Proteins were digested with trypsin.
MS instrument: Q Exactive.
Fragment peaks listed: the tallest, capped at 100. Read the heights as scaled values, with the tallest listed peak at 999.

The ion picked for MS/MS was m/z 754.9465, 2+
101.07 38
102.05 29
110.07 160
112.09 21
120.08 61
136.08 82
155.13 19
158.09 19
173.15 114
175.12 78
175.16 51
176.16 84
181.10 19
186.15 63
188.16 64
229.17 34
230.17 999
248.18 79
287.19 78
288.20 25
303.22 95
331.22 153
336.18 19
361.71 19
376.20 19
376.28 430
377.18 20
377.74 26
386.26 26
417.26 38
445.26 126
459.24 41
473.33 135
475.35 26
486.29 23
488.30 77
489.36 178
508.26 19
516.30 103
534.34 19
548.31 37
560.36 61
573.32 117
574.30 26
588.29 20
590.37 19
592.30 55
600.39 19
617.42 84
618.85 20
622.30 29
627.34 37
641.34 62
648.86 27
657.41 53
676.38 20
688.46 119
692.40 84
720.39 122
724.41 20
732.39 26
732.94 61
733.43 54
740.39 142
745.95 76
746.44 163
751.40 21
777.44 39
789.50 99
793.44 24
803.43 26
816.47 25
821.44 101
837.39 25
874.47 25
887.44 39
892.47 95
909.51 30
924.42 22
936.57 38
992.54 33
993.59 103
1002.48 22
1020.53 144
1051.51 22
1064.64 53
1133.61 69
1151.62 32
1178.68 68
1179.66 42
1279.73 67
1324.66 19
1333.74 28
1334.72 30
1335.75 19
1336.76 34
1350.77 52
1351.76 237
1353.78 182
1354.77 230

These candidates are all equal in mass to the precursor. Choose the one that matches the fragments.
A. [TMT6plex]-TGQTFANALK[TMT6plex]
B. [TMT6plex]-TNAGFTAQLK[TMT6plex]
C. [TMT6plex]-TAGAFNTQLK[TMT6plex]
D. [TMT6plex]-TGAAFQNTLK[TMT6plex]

Answer: B
b and y ions matched in the spectrum: 8 for A, 18 for B, 8 for C and 6 for D.

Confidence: 99%
Explained peaks:
ion	m/z
Imm-Q	101.07
Imm-F	120.08
intact tag	230.17
a1	303.22
b1	331.22
y1	376.28
int AGFT	377.18
a2	417.26
b2	445.26
a3	488.30
y2	489.36
b3	516.30
b4	573.32
y3-17	600.39
y3	617.42
y4	688.46
a5	692.40
b5	720.39
precursor-18^2	745.95
y5	789.50
a6	793.44
b6-18	803.43
b6	821.44
b7	892.47
y6	936.57
a8	992.54
y7	993.59
b8	1020.53
y8	1064.64
b9	1133.61
y9	1178.68